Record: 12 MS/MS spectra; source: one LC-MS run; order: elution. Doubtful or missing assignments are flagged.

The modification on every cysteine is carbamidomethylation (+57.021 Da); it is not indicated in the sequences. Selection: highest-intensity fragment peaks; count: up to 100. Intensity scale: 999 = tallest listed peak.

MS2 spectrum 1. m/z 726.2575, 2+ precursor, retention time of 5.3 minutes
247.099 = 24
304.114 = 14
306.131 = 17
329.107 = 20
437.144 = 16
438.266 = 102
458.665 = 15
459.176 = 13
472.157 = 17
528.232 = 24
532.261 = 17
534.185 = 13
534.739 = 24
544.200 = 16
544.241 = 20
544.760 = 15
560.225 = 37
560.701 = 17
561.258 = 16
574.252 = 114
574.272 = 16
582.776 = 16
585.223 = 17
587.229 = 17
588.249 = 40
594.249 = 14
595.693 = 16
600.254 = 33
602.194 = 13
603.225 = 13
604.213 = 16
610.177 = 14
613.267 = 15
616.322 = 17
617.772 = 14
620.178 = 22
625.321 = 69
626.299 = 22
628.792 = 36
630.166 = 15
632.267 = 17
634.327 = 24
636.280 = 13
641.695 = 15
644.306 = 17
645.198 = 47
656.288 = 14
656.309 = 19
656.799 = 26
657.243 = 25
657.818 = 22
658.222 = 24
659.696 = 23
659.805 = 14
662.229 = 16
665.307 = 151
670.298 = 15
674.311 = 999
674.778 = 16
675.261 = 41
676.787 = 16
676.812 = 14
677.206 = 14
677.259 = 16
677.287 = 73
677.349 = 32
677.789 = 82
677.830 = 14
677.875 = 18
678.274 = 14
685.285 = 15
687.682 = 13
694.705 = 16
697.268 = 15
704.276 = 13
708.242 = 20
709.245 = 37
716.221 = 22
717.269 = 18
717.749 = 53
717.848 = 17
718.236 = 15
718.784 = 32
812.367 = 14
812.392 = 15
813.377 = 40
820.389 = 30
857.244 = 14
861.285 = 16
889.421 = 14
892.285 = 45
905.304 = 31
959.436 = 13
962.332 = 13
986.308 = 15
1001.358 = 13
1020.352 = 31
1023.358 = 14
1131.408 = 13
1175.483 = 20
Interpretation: TSDQQDDDGGEGNN
Confidence: fairly confident
Mass error: -5.2 ppm; Cleavages seen: 8 of 13; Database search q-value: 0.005; Protein: 14-3-3 protein gamma (YWHAG, P61981); Precursor neutral mass: 1450.500 Da; Cleavage: one end was not made by the enzyme
Fragment ions: y2 (247.099), y7 (662.229), y9 (892.285), y10 (1020.352), b3 (304.114), b5 (560.225), b6 (675.261), b8 (905.304), b9 (962.332), y7-NH3 (645.198), b6-H2O (657.243), b6-NH3 (658.222), b10-H2O (1001.358), parent-H2O(2+) (717.269), parent-NH3(2+) (717.749)

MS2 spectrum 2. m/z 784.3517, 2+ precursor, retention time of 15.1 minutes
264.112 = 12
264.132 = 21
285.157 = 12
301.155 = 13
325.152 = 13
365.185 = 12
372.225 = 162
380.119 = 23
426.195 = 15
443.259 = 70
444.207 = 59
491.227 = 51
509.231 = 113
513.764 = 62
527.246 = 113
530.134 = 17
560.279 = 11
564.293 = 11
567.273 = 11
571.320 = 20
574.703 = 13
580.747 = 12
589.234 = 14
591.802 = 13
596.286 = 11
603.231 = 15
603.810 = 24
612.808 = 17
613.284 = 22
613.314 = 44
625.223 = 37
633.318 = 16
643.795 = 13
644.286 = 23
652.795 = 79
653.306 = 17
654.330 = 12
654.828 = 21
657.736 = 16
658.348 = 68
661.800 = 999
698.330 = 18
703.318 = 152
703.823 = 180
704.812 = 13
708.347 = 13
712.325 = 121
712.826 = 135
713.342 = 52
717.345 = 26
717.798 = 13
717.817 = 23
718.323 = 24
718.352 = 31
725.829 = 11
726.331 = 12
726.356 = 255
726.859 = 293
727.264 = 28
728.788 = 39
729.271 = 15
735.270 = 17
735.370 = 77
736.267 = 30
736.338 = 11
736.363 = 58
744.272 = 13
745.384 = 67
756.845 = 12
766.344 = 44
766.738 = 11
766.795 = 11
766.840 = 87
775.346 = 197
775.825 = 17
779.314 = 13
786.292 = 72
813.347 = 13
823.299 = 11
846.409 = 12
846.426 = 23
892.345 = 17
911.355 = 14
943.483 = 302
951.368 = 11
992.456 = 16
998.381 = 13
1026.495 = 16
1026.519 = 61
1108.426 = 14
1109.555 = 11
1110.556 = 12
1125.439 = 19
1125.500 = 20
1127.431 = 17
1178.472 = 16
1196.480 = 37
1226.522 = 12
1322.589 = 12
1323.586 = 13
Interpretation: GSTPTT[Phospho]PTSSQAPQK
Confidence: confident
Mass error: -2.4 ppm; Cleavages seen: 11 of 14; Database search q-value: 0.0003; Protein: Nuclear pore complex protein Nup214 (NUP214, P35658); Precursor neutral mass: 1566.689 Da; Cleavage: one end was not made by the enzyme
Fragment ions: y3 (372.225), y4 (443.259), y5 (571.320), y6 (658.348), y7 (745.384), y8 (846.426), y9 (943.483), y11(2+) (613.284), y12 (1322.589), y12(2+) (661.800), y13(2+) (712.325), b5 (444.207), b6 (625.223), b11 (1125.439), b12 (1196.480), y10-H3PO4 (1026.519), y10-H3PO4(2+) (513.764), y11-H3PO4(2+) (564.293), y12-H3PO4(2+) (612.808), y12-H2O(2+) (652.795), y13-H2O(2+) (703.318), y13-NH3(2+) (703.823), b4-H2O (325.152), b5-H2O (426.195), b6-H3PO4 (527.246), b9-H2O (892.345), b11-NH3 (1108.426), b12-H2O (1178.472), parent-H3PO4(2+) (735.370), parent-H2O(2+) (775.346), parent-NH3(2+) (775.825), PTT[Phospho] internal (380.119), y13(2+)+i (712.826), y12+i (1323.586)

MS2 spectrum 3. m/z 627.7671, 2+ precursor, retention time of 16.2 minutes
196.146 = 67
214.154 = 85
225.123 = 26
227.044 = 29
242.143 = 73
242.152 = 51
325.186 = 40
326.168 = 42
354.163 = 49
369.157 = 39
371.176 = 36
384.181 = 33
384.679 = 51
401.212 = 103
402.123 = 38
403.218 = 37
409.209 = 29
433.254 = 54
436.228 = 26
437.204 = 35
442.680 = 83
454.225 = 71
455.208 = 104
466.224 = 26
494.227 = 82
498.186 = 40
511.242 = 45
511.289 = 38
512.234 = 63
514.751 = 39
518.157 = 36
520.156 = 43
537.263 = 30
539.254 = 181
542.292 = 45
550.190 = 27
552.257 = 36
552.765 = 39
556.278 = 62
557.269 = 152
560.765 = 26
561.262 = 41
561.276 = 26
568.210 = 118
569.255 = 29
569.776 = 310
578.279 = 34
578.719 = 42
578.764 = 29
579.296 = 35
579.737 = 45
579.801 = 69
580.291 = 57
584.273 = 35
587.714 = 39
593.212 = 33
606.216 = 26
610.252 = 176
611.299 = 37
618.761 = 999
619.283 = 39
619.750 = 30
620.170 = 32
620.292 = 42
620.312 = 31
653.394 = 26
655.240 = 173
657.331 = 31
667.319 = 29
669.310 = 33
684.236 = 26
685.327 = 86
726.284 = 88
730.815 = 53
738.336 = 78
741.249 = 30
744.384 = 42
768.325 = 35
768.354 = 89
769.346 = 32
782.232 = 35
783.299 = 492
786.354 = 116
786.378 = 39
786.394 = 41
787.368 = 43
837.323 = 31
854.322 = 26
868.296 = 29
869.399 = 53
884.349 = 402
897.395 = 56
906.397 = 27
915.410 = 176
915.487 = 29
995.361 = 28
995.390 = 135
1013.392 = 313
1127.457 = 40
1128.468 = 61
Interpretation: QLETGASS[Phospho]PER
Confidence: confident
Mass error: -7.4 ppm; Cleavages seen: 7 of 10; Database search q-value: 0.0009; Protein: Zinc finger and BTB domain-containing protein 20 (ZBTB20, Q9HC78); Precursor neutral mass: 1253.520 Da; Cleavage: one end was not made by the enzyme
Fragment ions: y3 (401.212), y4 (568.210), y5 (655.240), y6 (726.284), y7 (783.299), y8 (884.349), y8(2+) (442.680), y9 (1013.392), b2 (242.152), b8 (854.322), y3-NH3 (384.181), y5-H3PO4 (557.269), y7-H3PO4 (685.327), y8-H3PO4 (786.378), y9-H3PO4 (915.410), y9-H2O (995.390), y9-H2O(2+) (498.186), y10-H3PO4(2+) (514.751), b2-NH3 (225.123), b3-NH3 (354.163), b4-H2O (454.225), b4-NH3 (455.208), b5-H2O (511.242), b5-NH3 (512.234), b7-H2O (669.310), a2 (214.154), parent-H2O(2+) (618.761)

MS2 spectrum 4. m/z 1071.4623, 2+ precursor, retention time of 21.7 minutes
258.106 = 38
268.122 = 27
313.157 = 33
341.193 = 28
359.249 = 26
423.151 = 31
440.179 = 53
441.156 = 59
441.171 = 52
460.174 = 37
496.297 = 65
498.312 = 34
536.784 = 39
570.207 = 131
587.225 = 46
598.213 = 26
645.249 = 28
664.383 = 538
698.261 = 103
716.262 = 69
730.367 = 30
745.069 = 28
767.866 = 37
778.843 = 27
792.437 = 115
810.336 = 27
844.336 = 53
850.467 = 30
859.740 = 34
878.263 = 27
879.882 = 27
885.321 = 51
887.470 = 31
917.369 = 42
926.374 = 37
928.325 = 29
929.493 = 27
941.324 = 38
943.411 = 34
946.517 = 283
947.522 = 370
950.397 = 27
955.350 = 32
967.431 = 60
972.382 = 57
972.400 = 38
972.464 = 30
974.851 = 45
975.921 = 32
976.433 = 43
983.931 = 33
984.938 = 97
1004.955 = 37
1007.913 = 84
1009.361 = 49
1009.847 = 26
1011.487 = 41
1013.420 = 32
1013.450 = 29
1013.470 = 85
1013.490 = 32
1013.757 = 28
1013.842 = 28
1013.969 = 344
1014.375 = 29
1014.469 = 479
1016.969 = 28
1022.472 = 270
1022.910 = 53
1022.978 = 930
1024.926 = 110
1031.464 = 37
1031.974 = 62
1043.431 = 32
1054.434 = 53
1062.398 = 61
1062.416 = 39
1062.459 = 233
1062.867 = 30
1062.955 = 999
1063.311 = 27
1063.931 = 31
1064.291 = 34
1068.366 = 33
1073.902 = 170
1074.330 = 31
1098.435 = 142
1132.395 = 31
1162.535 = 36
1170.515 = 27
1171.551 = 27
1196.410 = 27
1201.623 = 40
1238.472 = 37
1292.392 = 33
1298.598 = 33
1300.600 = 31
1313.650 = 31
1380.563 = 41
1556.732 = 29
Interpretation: QEEAEEQGAGS[Phospho]PGQPAHLAR
Confidence: fairly confident
Mass error: -3.5 ppm; Cleavages seen: 9 of 19; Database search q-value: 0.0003; Protein: Pleckstrin homology domain-containing family F member 1 (PLEKHF1, Q96S99); Precursor neutral mass: 2140.910 Da
Fragment ions: y4 (496.297), y6 (664.383), y7 (792.437), y9 (946.517), y11 (1170.515), y13 (1298.598), b2 (258.106), b5 (587.225), b6 (716.262), b7 (844.336), b9 (972.382), b11 (1196.410), y9-NH3 (929.493), y11-H3PO4(2+) (536.784), b4-H2O (440.179), b4-NH3 (441.156), b5-NH3 (570.207), b6-H2O (698.261), b9-NH3 (955.350), b11-H3PO4 (1098.435), b14-H3PO4 (1380.563), parent-H3PO4(2+) (1022.472), parent-H2O(2+) (1062.459), parent-NH3(2+) (1062.955)

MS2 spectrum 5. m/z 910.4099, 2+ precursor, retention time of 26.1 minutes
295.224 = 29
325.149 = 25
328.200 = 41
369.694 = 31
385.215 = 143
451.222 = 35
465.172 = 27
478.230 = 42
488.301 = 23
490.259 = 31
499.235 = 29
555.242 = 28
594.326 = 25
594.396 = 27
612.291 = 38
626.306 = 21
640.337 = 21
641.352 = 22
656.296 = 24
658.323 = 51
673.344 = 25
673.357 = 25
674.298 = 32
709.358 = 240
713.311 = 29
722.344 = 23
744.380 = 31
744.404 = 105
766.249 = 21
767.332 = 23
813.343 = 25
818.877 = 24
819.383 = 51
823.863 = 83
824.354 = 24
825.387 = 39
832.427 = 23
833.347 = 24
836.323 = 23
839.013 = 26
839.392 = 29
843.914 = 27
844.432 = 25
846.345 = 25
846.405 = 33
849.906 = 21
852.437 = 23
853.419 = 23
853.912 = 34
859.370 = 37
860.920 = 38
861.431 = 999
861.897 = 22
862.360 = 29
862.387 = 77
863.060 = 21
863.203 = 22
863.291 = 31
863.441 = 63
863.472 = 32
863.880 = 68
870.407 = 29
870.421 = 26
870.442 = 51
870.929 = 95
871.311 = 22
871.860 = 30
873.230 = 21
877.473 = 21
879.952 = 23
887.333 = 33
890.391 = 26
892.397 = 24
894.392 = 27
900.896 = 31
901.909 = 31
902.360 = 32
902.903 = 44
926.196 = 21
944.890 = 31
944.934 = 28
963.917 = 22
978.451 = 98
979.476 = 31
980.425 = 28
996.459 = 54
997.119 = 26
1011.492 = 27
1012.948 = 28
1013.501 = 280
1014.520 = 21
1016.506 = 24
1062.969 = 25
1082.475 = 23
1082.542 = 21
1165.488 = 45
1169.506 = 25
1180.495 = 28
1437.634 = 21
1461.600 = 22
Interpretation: LRDPSAS[Phospho]PGDAGEQAIR
Confidence: leaning
Precursor neutral mass: 1818.805 Da
Fragment ions: y6 (673.357), y7 (744.404), y10 (1013.501), y11 (1180.495), b3 (385.215), b6 (640.337), b14 (1461.600), y10-NH3 (996.459), y11-H3PO4 (1082.542), b7-H3PO4 (709.358), b9-H3PO4 (863.441), b10-H3PO4 (978.451), parent-H3PO4(2+) (861.431), parent-NH3(2+) (901.909)

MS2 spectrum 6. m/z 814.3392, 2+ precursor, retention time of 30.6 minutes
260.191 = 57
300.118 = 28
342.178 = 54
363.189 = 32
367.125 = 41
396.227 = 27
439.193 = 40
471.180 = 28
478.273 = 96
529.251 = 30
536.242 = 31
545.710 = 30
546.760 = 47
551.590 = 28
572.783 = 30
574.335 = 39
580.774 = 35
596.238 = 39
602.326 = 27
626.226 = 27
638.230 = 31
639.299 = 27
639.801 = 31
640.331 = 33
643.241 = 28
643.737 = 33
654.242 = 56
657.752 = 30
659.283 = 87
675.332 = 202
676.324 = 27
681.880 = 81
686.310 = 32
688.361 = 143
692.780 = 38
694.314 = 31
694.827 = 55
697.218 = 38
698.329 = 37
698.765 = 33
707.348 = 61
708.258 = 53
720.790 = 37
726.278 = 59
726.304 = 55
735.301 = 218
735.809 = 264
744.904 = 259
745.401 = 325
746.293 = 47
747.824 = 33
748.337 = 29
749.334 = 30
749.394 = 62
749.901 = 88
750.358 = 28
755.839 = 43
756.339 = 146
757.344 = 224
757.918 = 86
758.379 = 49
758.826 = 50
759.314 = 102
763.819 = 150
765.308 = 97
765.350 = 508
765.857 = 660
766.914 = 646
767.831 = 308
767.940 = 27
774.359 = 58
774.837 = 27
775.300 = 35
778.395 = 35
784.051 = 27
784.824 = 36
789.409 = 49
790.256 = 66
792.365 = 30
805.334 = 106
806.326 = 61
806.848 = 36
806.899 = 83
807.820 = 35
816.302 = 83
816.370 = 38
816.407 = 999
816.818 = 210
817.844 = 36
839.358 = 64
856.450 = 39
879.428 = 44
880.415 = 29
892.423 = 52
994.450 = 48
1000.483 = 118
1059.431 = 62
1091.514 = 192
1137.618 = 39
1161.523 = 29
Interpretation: TGPNS[Phospho]PDTANDGFVR
Confidence: leaning
Precursor neutral mass: 1626.664 Da
Fragment ions: y4 (478.273), y6 (707.348), y7 (778.395), y8 (879.428), y9 (994.450), y10 (1091.514), y13(2+) (735.301), y14(2+) (763.819), y11-H3PO4(2+) (580.774), y13-H3PO4(2+) (686.310), y13-H2O(2+) (726.304), b5-H3PO4 (439.193), b6-H3PO4 (536.242), parent-H3PO4(2+) (765.350), parent-H2O(2+) (805.334), y13(2+)+i (735.809), parent-H3PO4(2+)+i (765.857)

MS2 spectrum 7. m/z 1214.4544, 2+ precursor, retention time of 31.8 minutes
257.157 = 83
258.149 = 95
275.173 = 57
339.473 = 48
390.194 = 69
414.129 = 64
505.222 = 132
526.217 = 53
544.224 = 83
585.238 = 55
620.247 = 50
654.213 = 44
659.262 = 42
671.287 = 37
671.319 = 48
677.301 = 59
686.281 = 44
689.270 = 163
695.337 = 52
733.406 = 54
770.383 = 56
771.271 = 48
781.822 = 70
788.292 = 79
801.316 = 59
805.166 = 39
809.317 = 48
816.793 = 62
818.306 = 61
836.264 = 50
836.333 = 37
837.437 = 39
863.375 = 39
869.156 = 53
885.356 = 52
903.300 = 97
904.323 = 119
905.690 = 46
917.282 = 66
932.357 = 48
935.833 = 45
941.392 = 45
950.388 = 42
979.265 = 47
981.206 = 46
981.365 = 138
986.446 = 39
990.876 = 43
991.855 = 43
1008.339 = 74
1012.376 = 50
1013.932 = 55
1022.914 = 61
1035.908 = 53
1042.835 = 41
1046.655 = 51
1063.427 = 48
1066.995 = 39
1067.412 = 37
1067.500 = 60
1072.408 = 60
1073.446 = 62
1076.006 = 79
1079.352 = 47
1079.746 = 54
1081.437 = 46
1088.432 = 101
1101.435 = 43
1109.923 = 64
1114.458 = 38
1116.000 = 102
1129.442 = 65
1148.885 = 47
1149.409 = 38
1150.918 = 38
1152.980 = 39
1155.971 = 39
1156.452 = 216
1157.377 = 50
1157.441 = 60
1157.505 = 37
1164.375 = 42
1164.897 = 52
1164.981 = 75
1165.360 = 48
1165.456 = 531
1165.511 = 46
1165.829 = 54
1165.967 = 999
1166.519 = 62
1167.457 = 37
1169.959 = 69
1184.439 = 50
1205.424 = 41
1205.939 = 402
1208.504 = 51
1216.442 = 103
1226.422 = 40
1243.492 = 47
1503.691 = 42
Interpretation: EGDELEDNGKNFYES[Phospho]DDDQK via the M+1 peak
Confidence: fairly confident
Cleavages seen: 9 of 19; Protein: AP-3 complex subunit beta-1 (AP3B1, O00203); Precursor neutral mass: 2426.894 Da (M+1 peak)
Fragment ions: y2 (275.173), y3 (390.194), y4 (505.222), y5 (620.247), y8 (1079.352), y9 (1226.422), y17(2+) (1063.427), b5 (544.224), b7 (788.292), b15(2+) (904.323), y2-H2O (257.157), y2-NH3 (258.149), y6-H3PO4 (689.270), y7-H3PO4 (818.306), y8-H3PO4 (981.365), b5-H2O (526.217), parent-H3PO4(2+) (1164.981), parent-NH3(2+) (1205.424)

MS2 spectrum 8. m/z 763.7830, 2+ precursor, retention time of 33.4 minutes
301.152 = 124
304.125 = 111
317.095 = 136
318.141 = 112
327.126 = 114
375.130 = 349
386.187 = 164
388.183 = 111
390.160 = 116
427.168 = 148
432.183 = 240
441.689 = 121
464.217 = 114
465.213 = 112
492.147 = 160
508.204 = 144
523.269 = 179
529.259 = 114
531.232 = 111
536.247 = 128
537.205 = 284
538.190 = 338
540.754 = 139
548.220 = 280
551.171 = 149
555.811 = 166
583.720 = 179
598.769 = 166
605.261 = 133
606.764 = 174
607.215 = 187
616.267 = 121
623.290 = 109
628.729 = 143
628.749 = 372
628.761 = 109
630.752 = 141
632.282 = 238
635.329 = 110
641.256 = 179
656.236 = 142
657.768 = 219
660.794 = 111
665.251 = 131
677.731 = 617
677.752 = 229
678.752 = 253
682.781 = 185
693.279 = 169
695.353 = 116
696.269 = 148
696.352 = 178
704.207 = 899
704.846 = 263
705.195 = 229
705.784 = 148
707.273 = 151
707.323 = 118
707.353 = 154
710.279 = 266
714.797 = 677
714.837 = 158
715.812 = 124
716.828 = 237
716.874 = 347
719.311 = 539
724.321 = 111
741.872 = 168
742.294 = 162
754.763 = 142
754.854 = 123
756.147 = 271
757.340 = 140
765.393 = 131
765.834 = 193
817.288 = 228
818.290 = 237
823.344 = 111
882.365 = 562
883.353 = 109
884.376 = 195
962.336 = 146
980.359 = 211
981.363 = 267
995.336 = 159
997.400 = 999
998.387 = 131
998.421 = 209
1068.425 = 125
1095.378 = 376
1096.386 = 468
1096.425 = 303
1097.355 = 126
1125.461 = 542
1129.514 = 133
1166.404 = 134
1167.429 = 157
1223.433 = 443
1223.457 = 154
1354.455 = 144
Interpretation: TAMGADYLS[Phospho]CDSR
Confidence: leaning
Other candidates: TAMGADYLSCDS[Phospho]R [doubtful]
Protein: Tight junction protein 2 (TJP2, Q9UDY2); Precursor neutral mass: 1525.551 Da
Fragment ions (first sequence): y4 (537.205), y5 (704.207), y6 (817.288), y7 (980.359), y8 (1095.378), y9 (1166.404), y9(2+) (583.720), y10 (1223.433), y11 (1354.455), y11(2+) (677.752), b5 (432.183), b7 (710.279), y6-H3PO4 (719.311), y7-H3PO4 (882.365), y7-H2O (962.336), y7-H3PO4(2+) (441.689), y8-H3PO4 (997.400), y9-H3PO4 (1068.425), y10-H3PO4 (1125.461), y11-H3PO4(2+) (628.761), b11-H3PO4 (1167.429), parent-H3PO4(2+) (714.797), MGAD internal (375.130), y6+i (818.290), y8+i (1096.386)

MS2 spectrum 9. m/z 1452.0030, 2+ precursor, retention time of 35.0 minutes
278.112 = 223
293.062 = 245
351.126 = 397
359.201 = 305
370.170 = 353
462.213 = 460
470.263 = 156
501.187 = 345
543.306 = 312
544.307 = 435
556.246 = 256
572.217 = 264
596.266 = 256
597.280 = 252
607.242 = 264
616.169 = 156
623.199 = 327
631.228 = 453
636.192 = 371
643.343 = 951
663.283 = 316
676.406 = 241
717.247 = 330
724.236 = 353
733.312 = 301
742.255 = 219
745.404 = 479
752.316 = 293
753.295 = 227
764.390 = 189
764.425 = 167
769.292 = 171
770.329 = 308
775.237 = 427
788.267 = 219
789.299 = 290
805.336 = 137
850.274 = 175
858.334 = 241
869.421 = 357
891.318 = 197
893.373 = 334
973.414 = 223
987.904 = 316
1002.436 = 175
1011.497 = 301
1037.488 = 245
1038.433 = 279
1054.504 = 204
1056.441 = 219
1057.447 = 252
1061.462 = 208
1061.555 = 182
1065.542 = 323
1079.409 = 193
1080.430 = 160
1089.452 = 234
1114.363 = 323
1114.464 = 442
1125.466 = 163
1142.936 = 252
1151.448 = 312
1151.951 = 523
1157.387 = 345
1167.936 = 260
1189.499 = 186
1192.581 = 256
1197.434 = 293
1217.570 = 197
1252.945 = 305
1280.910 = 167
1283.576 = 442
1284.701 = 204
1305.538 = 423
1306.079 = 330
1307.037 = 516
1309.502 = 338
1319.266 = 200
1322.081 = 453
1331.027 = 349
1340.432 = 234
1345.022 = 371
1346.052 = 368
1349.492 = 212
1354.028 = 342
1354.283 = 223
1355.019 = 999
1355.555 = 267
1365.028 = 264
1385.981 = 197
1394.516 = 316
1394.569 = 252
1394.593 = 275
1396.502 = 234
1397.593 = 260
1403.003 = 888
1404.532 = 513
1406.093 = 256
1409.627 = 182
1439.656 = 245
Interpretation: GLMAGGRPEGQYS[Phospho]EDEDTDT[Phospho]DEY[Phospho]K
Confidence: doubtful
Other candidates: GLMAGGRPEGQYS[Phospho]EDEDT[Phospho]DT[Phospho]DEYK [doubtful]; GLMAGGRPEGQYS[Phospho]EDEDT[Phospho]DTDEY[Phospho]K [doubtful]
Precursor neutral mass: 2901.991 Da
Fragment ions (first sequence): b7 (643.343), b9 (869.421), b11 (1054.504), b12 (1217.570), y5-H3PO4 (717.247), b11-NH3 (1037.488), parent-H3PO4(2+) (1403.003)

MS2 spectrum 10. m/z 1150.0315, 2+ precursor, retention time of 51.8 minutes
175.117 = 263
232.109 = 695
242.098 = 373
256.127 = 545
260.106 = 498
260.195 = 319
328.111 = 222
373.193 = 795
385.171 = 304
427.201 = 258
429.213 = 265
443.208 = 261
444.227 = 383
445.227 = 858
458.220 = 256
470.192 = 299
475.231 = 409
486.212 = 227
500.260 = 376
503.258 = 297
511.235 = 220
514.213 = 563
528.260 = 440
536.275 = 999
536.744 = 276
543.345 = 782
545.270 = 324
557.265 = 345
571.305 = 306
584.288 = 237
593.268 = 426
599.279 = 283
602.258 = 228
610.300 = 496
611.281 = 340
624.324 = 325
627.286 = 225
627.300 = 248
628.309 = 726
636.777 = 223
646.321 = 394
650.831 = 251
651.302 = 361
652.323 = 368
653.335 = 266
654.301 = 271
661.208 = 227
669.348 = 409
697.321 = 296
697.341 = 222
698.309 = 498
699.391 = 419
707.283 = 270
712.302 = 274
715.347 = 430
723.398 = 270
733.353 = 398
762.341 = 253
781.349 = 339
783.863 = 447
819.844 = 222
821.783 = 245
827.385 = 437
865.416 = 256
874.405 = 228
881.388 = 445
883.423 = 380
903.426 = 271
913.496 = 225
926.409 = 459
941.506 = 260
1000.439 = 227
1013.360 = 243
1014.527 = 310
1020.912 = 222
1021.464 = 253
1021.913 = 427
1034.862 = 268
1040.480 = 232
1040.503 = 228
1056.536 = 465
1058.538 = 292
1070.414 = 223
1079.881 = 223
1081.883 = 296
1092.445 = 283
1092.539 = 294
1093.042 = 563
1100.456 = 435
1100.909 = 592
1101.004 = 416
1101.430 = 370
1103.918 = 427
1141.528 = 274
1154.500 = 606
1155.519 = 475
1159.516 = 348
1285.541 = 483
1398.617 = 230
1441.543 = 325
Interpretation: QMLATTSPALMN[Deamidated]GS[Phospho]GQSPSVLK
Confidence: fairly confident
Mass error: -6.6 ppm; Cleavages seen: 11 of 21; Protein: Dedicator of cytokinesis protein 9 (DOCK9, Q9BZ29); Precursor neutral mass: 2298.048 Da
Fragment ions: y2 (260.195), y5 (543.345), y11 (1154.500), y12 (1285.541), y13 (1398.617), y15(2+) (783.863), y16(2+) (827.385), b2 (260.106), b3 (373.193), b4 (444.227), b5 (545.270), b6 (646.321), b7 (733.353), b10 (1014.527), y10-H3PO4 (941.506), y10-H2O (1021.464), y11-H3PO4 (1056.536), y13-H3PO4(2+) (650.831), b2-H2O (242.098), b4-NH3 (427.201), b6-H2O (628.309), b7-H2O (715.347), b9-H2O (883.423), a2 (232.109), parent-NH3(2+) (1141.528), SPA internal (256.127)

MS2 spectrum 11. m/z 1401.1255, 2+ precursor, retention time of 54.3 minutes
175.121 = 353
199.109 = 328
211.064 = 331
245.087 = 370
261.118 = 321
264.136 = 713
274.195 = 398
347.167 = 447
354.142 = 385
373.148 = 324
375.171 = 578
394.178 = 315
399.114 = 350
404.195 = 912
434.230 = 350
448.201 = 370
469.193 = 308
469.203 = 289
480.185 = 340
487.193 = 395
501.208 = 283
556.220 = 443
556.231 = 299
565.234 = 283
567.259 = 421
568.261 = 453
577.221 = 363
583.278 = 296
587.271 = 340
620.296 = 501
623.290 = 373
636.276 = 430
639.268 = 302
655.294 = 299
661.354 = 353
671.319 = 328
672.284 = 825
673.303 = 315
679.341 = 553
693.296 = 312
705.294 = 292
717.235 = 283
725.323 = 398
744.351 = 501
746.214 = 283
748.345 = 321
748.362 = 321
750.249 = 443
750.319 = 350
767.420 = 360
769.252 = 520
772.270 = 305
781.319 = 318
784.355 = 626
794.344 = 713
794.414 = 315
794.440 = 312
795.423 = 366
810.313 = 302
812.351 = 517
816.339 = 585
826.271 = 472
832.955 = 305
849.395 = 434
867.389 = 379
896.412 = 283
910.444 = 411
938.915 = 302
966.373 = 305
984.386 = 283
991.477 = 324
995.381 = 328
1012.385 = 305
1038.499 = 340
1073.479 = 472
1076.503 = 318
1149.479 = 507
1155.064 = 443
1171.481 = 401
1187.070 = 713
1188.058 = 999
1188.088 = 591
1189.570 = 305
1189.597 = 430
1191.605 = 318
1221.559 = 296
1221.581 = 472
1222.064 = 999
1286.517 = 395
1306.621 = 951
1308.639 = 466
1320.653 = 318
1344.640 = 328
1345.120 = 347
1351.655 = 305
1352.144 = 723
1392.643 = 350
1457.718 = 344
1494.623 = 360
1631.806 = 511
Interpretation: none found
Precursor neutral mass: 2800.236 Da

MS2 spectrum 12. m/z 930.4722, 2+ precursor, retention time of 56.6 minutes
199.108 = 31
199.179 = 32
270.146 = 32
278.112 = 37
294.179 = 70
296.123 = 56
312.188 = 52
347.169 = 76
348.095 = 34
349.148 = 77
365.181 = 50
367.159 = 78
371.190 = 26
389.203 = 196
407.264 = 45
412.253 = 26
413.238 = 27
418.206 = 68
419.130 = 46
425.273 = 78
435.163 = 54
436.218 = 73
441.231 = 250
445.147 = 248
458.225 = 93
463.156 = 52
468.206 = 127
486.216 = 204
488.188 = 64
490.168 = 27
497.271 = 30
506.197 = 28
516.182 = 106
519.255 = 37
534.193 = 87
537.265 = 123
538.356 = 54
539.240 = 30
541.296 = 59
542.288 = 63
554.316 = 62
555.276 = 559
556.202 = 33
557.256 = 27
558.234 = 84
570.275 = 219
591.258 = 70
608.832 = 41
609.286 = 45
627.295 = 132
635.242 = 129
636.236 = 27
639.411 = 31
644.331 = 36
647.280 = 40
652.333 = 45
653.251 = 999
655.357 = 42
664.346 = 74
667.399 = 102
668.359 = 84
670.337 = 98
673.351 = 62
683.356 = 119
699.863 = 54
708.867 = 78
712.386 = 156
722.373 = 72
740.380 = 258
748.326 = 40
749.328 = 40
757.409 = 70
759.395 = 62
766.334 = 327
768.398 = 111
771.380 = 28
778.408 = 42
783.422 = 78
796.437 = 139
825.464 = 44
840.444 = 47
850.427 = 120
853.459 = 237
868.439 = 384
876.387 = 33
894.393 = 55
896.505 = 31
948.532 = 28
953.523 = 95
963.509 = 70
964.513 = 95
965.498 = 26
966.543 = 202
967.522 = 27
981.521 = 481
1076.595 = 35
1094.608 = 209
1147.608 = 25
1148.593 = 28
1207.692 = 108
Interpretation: IIPTLEEGLQLPS[Phospho]PTAT
Confidence: confident
Mass error: -1.6 ppm; Cleavages seen: 10 of 16; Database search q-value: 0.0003; Protein: Heterogeneous nuclear ribonucleoprotein K (HNRNPK, P61978); Precursor neutral mass: 1858.930 Da; Cleavage: one end was not made by the enzyme
Fragment ions: y4 (389.203), y5 (556.202), y6 (653.251), y7 (766.334), y8 (894.393), b4 (425.273), b5 (538.356), b6 (667.399), b7 (796.437), b8 (853.459), b9 (966.543), b10 (1094.608), b11 (1207.692), y4-H2O (371.190), y5-H3PO4 (458.225), y6-H3PO4 (555.276), y6-H2O (635.242), y7-H3PO4 (668.359), y7-H2O (748.326), y8-H2O (876.387), b4-H2O (407.264), b9-H2O (948.532), b10-H2O (1076.595), a2 (199.179), a8 (825.464), IPT-H2O internal (294.179), IPT internal (312.188), GLQL internal (412.253), PTLE internal (441.231), PS[Phospho]PT internal (463.156), QLPS[Phospho] internal (506.197), PS[Phospho]PTA internal (534.193), PTLEE internal (570.275), PTLEEG internal (627.295)

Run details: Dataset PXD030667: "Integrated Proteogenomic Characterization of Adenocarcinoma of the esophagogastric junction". The sample was obtained from Homo sapiens. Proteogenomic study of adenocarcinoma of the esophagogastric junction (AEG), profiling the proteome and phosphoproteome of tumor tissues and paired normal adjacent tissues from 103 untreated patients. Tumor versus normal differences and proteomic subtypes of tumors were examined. Proteolytic enzyme: trypsin. Note that the instrument was autoflex.